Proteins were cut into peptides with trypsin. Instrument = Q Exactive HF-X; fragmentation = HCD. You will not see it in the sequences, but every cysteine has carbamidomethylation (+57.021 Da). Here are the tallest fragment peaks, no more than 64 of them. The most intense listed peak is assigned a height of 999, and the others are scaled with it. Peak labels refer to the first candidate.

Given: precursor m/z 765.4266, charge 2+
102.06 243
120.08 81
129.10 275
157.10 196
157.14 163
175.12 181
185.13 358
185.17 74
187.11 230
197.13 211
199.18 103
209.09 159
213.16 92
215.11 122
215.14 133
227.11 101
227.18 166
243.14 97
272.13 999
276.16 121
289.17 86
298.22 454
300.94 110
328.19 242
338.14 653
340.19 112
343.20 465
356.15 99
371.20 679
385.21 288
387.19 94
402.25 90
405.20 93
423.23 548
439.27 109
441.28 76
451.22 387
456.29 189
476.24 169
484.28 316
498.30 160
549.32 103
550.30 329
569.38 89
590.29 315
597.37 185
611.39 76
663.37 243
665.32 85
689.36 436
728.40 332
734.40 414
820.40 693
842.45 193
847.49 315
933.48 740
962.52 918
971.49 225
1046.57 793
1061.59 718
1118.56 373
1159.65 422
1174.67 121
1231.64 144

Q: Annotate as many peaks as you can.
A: y2 (276.16), y3 (405.20), y4 (476.24), y5 (590.29), y6 (689.36), y7 (820.40), y8 (933.48), y9 (1046.57), y10 (1159.65), b2 (157.10), b3 (272.13), b4 (371.20), b5 (484.28), b6 (597.37), y3-H2O (387.19), y13-NH3^2 (728.40), a2 (129.10), a4 (343.20), a5 (456.29), a6 (569.38), int. DVI (328.19), Imm-E (102.06)

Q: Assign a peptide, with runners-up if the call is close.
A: GVDVILLMVNAEEK 99%
Further peaks fit a co-eluting peptide: EPEIVDLANFLNR, charge 2, m/z 765.41; its peaks: y1 (175.12), b2 (227.11), y2 (289.17), b3 (356.15), y3 (402.25), y4 (549.32), y5 (663.37), y6 (734.40), y7 (847.49), y8 (962.52), y9 (1061.59), y10 (1174.67)